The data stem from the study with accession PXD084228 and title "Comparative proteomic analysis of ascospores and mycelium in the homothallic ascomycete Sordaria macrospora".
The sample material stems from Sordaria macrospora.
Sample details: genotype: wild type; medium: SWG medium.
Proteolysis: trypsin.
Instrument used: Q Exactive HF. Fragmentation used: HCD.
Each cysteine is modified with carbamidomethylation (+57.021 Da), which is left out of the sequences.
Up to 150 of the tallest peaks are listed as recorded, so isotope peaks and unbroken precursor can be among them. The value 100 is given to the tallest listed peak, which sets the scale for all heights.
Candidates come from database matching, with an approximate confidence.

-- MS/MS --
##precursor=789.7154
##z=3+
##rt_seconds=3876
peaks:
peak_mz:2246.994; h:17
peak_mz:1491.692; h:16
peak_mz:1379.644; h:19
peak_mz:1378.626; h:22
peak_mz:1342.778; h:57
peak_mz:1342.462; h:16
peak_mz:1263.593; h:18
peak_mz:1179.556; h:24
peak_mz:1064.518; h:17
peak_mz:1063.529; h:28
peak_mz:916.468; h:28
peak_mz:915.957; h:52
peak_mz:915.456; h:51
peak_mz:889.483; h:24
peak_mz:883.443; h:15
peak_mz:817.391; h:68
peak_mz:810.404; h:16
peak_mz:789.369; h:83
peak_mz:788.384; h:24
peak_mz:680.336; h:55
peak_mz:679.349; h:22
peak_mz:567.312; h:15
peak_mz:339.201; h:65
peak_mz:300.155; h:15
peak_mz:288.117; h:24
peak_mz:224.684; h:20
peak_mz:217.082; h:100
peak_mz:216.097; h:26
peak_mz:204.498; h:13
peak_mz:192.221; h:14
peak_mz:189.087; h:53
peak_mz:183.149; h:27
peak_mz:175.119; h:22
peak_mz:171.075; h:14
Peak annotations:
- y1, 175.119
- y6, 680.336
- y7, 817.391
- y9, 1063.529
- y11, 1263.593
- y12, 1378.626
- y13, 1491.692
- y14(2+), 810.404
- y16(2+), 915.456
- b2, 217.082
- b3, 288.117
- a2, 189.087
- internal LDA, 300.155
- internal PIQ, 339.201
- internal PIQLD, 567.312
- y16(2+)+i, 915.957
Top candidate: SEASYPIQLDAEFVHGADYVR (almost certain)
Mods: none
Theoretical neutral mass: 2366.1179 Da
Precursor error: +2.7 ppm
Explained intensity: 57%
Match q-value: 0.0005
Species: Sordaria macrospora